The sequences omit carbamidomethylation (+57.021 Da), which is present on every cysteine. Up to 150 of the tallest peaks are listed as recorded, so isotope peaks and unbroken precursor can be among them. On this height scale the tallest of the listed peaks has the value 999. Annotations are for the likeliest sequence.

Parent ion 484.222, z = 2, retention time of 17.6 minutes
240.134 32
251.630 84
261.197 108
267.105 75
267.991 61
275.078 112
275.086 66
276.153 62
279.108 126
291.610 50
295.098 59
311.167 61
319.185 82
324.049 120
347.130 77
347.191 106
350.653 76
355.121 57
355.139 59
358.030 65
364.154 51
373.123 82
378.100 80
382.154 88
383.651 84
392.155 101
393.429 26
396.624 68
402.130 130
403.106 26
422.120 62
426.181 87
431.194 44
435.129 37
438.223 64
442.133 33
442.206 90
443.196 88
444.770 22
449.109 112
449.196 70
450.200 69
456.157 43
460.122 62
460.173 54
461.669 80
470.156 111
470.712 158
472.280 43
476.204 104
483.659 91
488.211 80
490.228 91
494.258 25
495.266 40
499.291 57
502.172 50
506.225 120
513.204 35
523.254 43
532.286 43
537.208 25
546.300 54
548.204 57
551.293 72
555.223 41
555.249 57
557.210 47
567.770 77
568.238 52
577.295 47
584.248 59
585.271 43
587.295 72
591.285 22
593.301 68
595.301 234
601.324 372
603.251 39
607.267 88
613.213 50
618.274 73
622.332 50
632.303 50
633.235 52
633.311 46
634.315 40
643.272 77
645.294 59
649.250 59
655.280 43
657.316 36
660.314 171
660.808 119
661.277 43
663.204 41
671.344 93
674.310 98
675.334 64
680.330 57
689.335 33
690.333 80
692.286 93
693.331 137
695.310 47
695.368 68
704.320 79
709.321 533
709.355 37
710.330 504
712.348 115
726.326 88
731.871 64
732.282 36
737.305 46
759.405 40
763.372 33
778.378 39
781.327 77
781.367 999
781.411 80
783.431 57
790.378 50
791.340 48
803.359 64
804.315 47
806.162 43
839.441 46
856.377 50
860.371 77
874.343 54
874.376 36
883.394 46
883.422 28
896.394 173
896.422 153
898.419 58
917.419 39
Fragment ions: 781.367 -> y7; 595.301 -> y5; 896.394 -> y8; 347.191 -> y3; 692.286 -> b7; 276.153 -> y2; 355.121 -> b4-H2O; 577.295 -> y5-H2O; 494.258 -> y4
Call: ADADTFAEK
Match probability: 98%
Close rivals: none
Modified residues: none
Elemental formula: C41H62N10O17
Monoisotopic mass: 966.4294 Da
Share of listed intensity explained: 16%
Cleavages seen: 6 of 8
Protein: M61 glycyl aminopeptidase (CCNA_02622, A0A0H3CCL1)
Protein positions: 225-233
Organism: Caulobacter vibrioides
Specificity: one end was not made by the enzyme
Order not shown by the fragments: A3-D4, E8-K9

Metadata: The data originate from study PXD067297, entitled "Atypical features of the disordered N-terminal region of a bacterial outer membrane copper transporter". Sample from Caulobacter vibrioides NA1000. Sample details: strain: NA1000; medium: PYE. The peptides result from digestion with trypsin. Acquisition was done on timsTOF Pro.